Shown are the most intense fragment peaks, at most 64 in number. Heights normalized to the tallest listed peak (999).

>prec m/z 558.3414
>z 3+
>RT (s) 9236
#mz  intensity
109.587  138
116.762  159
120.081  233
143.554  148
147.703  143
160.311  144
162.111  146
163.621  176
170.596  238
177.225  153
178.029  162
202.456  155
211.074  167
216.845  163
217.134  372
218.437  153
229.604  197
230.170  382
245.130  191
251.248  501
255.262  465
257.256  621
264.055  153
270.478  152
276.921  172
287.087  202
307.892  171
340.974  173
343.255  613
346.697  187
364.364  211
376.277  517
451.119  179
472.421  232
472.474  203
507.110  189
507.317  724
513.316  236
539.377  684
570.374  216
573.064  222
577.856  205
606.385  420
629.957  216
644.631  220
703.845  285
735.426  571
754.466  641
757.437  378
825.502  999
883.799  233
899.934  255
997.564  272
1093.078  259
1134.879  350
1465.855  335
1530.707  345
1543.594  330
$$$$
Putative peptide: [+229.1629]-IPVSQAIEVMK[+229.1629]
Conf.: high
Lower-ranked matches: -
PTMs: a TMT 6/10/11-plex tag on the N-terminus and a TMT 6/10/11-plex tag on K11 | Chemical formula: C70[13C]8H135N15[15N]2O20S | Calculated mass: 1671.9999 Da | Error: +1.5 ppm | Explained intensity: 33% | Bonds covered: 8 of 10 | Protein: Guanine nucleotide-binding protein subunit gamma (MGAL_10B071212, A0A8B6FG57) | Neutral mass: 1672.002 Da | Order not fixed by the main ion series: P2-V3, S4-Q5
Labelled peaks: 230.170: whole tag, 343.255: b1+, 376.277: y1+, 507.317: y2+, 539.377: b3+, 606.385: y3+, 735.426: y4+, 754.466: b5+, 825.502: b6+

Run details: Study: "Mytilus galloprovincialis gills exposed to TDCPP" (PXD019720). The biological source of the sample is Mytilus galloprovincialis. Sample details: run type: fraction series; material: gills; mixed conditions: control, solvent control (acetone) and TDCPP 10 µg/L at 7 and 28 days; extract: high pH reversed-phase peptide fraction; fraction: fraction 6. The protease here was trypsin. Instrument of acquisition: LTQ Orbitrap Elite.